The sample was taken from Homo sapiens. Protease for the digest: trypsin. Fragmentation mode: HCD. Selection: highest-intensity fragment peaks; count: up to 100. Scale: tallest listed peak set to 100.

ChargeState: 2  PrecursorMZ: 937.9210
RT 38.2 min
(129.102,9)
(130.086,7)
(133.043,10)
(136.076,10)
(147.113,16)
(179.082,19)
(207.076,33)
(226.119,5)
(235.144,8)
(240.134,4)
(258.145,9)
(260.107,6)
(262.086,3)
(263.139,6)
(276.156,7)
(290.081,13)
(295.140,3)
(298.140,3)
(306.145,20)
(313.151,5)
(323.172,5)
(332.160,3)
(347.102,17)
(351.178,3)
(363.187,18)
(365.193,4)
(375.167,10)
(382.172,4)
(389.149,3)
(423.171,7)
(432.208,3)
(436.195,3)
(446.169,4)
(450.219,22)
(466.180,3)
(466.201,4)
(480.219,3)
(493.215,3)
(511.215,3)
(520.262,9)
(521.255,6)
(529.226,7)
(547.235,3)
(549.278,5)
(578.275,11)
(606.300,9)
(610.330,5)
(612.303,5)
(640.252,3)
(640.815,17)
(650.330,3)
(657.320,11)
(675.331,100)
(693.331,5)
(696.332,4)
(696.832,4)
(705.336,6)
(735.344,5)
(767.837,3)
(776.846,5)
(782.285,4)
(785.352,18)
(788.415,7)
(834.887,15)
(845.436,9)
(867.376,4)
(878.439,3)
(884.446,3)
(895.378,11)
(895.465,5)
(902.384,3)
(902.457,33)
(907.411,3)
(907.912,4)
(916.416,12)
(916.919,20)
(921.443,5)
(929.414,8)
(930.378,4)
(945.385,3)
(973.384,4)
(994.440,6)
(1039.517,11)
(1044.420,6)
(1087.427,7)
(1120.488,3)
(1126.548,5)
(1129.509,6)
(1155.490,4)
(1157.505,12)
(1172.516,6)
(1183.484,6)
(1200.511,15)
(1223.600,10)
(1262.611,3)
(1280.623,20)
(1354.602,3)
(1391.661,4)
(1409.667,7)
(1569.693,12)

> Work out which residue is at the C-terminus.
Lysine, symbol K.

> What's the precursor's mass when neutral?
Subtract 1.00728 from the m/z and multiply the result by 2: 1873.827 Da.

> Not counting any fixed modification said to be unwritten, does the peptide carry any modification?
Yes, specifically carbamylation on the N-terminus and carbamidomethylation on C3.

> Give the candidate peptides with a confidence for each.
[Carbamyl]-YVC[Carbamidomethyl]EGPSHGGLPGASSEK
ID confidence: 0.99

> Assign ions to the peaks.
129.102 [y1-H2O] | 130.086 [y1-NH3] | 133.043 [Imm-C(cam)] | 136.076 [Imm-Y] | 147.113 [y1] | 179.082 [a1] | 207.076 [b1] | 226.119 [internal PGA] | 258.145 [y2-H2O] | 260.107 [internal VC[Carbamidomethyl]] | 262.086 [internal C[Carbamidomethyl]E-CO] | 276.156 [y2] | 290.081 [internal C[Carbamidomethyl]E] | 306.145 [b2] | 313.151 [internal PGAS] | 347.102 [internal C[Carbamidomethyl]EG] | 363.187 [y3] | 365.193 [internal HGGL] | 389.149 [internal VC[Carbamidomethyl]E] | 432.208 [y4-H2O] | 436.195 [internal PSHGG] | 446.169 [internal VC[Carbamidomethyl]EG] | 450.219 [y4] | 466.180 [b3] | 520.262 [y11²⁺] | 521.255 [y5] | 529.226 [internal PGASSE] | 549.278 [internal PSHGGL] | 578.275 [y6] | 612.303 [y13²⁺] | 640.815 [y14²⁺] | 657.320 [y7-H2O] | 675.331 [y7] | 696.332 [y15-H2O²⁺] | 696.832 [y15-H2O²⁺+i] | 705.336 [y15²⁺] | 776.846 [y16-NH3²⁺] | 785.352 [y16²⁺] | 788.415 [y8] | 834.887 [y17²⁺] | 845.436 [y9] | 884.446 [y10-H2O] | 902.457 [y10] | 929.414 [precursor-NH3²⁺] | 945.385 [a8] | 973.384 [b8] | 1039.517 [y11] | 1087.427 [b10] | 1126.548 [y12] | 1172.516 [a11] | 1200.511 [b11] | 1223.600 [y13] | 1262.611 [y14-H2O] | 1280.623 [y14] | 1391.661 [y15-H2O] | 1409.667 [y15] | 1569.693 [y16]

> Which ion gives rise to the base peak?
The m/z 675.331 peak is y7, meaning the last 7 residues (PGASSEK), charge 1+.

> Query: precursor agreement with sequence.
m/z calculated: 937.9205. Resulting error: +0.5 ppm.

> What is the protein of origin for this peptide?
Nuclear factor NF-kappa-B p105 subunit (NFKB1, P19838), residues 59 to 76.

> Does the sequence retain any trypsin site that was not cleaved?
No missed cleavages.